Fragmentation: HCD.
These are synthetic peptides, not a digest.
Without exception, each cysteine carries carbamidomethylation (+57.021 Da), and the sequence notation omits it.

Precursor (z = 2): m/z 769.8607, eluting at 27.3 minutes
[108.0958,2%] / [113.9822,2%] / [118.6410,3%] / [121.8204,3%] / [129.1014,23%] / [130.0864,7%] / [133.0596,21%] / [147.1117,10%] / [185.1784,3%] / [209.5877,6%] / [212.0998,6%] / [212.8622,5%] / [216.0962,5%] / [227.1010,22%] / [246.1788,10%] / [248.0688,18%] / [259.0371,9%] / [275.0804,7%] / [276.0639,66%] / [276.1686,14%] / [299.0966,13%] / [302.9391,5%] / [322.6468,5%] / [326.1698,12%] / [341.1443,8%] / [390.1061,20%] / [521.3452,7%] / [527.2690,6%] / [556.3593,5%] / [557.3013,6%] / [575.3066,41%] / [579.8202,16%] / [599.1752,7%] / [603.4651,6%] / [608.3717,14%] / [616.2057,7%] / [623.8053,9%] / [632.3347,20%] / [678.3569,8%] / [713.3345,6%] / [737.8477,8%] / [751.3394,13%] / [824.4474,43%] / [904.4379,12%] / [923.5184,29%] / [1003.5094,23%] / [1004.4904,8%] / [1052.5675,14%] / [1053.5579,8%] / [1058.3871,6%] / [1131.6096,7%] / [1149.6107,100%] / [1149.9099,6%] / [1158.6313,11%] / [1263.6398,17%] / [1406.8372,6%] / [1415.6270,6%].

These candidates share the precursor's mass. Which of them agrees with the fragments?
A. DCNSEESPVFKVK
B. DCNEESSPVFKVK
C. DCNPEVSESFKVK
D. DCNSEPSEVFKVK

Best fit: C
Ion types: b and y; matched: 9 for A, 9 for B, 14 for C and 9 for D.

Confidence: 99%
Peaks accounted for: 147.1117 is y1, 246.1788 is y2, 521.3452 is y4, 608.3717 is y5, 824.4474 is y7, 923.5184 is y8, 1052.5675 is y9, 1149.6107 is y10, 575.3066 is y10(2+), 1263.6398 is y11, 632.3347 is y11(2+), 276.0639 is b2, 390.1061 is b3, 616.2057 is b5, 129.1014 is y1-H2O, 130.0864 is y1-NH3, 1131.6096 is y10-H2O, 599.1752 is b5-NH3, 248.0688 is a2, 227.1010 is int PE, 275.0804 is int CN, 276.1686 is int FK, 326.1698 is int PEV, 341.1443 is int NPE